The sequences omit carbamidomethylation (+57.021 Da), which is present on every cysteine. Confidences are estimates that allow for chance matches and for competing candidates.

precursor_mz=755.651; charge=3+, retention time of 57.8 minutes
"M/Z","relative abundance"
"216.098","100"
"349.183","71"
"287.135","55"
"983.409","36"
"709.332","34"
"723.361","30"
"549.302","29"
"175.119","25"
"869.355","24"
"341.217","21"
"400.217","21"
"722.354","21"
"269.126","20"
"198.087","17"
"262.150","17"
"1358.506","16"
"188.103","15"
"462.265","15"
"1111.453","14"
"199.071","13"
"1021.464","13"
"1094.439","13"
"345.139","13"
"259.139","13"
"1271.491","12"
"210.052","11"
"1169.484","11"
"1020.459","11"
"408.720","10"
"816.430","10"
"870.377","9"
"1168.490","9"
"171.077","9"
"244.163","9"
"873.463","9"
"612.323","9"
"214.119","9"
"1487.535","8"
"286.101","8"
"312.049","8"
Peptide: NTAIYSQESCQNCCSISSR - 99%
Matched intensity: 72%
Backbone bonds with an ion: 14 of 18
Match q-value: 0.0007
Protein: Secreted protein (perm-2, O44145)
Stretches of unproven order: N1-T2, Y5-E8
Matched peaks:
175.119 → y1
188.103 → a2
198.087 → b2-H2O
199.071 → b2-NH3
216.098 → b2
259.139 → a3
262.150 → y2
269.126 → b3-H2O
287.135 → b3
345.139 → internal SQE
349.183 → y3
400.217 → b4
462.265 → y4
549.302 → y5
709.332 → y6
869.355 → y7
983.409 → y8
1094.439 → y9-NH3
1111.453 → y9
1271.491 → y10
1358.506 → y11

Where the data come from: Species in the dataset: Caenorhabditis elegans and Homo sapiens. Protease: trypsin. Instrument = Q Exactive HF; fragmentation = HCD.